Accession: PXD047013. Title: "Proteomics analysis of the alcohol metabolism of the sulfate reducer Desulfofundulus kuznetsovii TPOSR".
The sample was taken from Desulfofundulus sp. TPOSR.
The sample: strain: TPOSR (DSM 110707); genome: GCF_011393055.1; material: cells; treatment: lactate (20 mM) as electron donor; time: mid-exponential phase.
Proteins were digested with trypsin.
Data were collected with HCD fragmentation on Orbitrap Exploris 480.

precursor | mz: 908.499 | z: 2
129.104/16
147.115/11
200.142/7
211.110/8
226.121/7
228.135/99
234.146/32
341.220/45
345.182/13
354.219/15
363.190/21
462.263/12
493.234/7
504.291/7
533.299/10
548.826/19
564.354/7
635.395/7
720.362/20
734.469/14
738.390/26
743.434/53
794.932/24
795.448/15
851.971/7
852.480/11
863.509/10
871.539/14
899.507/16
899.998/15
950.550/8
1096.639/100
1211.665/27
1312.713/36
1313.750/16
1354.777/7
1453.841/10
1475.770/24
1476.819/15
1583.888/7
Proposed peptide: LNIYTDPQKPIAVESK
Chance of being right: 0.99
Bond coverage: 13 of 15
Annotated peaks: 129.104: y1-H2O | 147.115: y1 | 200.142: a2 | 211.110: b2-NH3 | 226.121: int. PQ | 228.135: b2 | 234.146: y2 | 341.220: b3 | 345.182: y3-H2O | 363.190: y3 | 462.263: y4 | 493.234: int. IYTD | 504.291: b4 | 533.299: y5 | 548.826: y10^2 | 564.354: int. PQKPI | 635.395: int. PQKPIA | 720.362: b6 | 738.390: y13^2 | 743.434: y7 | 794.932: y14^2 | 851.971: y15^2 | 871.539: y8 | 899.507: precursor-H2O^2 | 899.998: precursor-NH3^2 | 1096.639: y10 | 1211.665: y11 | 1312.713: y12 | 1453.841: b13 | 1475.770: y13